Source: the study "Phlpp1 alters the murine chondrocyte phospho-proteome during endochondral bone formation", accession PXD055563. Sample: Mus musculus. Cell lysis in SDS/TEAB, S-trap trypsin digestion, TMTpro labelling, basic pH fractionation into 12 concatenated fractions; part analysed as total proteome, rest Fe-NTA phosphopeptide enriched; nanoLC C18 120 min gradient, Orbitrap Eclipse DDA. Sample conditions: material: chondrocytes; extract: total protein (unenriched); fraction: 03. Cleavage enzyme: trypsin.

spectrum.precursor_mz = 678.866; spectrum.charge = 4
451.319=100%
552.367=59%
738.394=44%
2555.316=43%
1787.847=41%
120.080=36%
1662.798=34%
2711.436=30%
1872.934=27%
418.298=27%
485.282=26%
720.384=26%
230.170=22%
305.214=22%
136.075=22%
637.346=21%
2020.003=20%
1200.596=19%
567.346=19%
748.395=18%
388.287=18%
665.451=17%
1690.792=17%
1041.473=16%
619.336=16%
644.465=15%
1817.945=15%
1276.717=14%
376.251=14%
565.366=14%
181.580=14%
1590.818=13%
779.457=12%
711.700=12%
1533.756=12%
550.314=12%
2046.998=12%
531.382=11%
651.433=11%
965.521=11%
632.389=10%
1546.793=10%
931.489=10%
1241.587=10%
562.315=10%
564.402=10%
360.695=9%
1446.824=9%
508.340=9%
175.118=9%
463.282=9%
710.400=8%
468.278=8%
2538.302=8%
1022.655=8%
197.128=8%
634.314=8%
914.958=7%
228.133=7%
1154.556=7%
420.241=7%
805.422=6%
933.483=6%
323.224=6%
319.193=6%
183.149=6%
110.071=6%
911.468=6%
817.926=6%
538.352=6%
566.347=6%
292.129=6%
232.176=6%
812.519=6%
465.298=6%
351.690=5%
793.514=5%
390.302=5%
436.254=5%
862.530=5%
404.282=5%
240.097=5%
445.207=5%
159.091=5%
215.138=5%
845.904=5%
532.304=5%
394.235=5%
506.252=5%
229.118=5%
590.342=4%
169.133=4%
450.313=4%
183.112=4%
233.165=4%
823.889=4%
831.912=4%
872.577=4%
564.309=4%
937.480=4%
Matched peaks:
451.319 y1 +K[TMTpro]
552.367 y2 +T
665.451 y3 +L
812.519 y4 +F
1022.655 y6 +PL
817.926 y11^2
931.489 y13^2 +NL
376.251 b1 +[TMTpro]-A
463.282 b2 +S
550.314 b3 +S
637.346 b4 +S
738.394 b5 +T
965.521 b7 +IN
1690.792 b13
1787.847 b14 +P
532.304 b3-H2O
619.336 b4-H2O
720.384 b5-H2O
710.400 a5
1662.798 a13
120.080 imm(F)
305.214 cleaved tag
Possible sequences: {"[TMTpro]-ASSSTINLMVNTEPLFLTK[TMTpro] and a calcium ion in place of two protons (+37.947 Da), position not fixed by the fragments": 0.90}
From protein: Collagen alpha-3(VI) chain (Col6a3, E9PWQ3) | Residues: 3206-3224 | Species: Mus musculus